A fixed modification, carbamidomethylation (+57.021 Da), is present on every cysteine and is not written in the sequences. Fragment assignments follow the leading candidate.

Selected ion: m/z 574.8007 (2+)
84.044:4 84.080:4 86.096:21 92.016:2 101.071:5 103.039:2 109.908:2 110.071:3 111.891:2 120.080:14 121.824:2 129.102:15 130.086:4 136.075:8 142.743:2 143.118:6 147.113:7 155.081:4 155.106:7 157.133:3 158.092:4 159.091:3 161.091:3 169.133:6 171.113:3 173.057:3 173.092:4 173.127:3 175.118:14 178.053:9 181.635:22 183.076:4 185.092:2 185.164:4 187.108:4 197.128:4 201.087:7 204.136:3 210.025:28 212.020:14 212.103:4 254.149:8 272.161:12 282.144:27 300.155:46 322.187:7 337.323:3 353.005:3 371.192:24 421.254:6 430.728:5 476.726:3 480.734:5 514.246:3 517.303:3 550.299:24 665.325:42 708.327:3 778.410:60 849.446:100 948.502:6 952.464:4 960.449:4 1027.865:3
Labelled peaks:
84.04  E-H2O immonium
86.10  L/I immonium
120.08  F immonium
143.12  int(VA-CO)
158.09  y_1-NH3
171.11  int(VA)
173.09  a_2
175.12  y_1
183.08  b_2-H2O
201.09  b_2
272.16  a_3
282.14  b_3-H2O
300.16  b_3
322.19  y_2
371.19  b_4
421.25  y_3
550.30  y_4
665.33  y_5
778.41  y_6
849.45  y_7
Putative peptide: [+27.9949]-ATVALDEVFR (80%) / AT[+27.9949]VALDEVFR (5%)
Protein: Rab11 family-interacting protein 5 (Rab11fip5, Q8R361)
Organism: Mus musculus

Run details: Species: Mus musculus. The sample: material: keratinocytes; genotype: Cre-inducible TurboID-MAP3K1 transgenic. Digest: trypsin. MS/MS on Orbitrap Eclipse, fragmentation by HCD.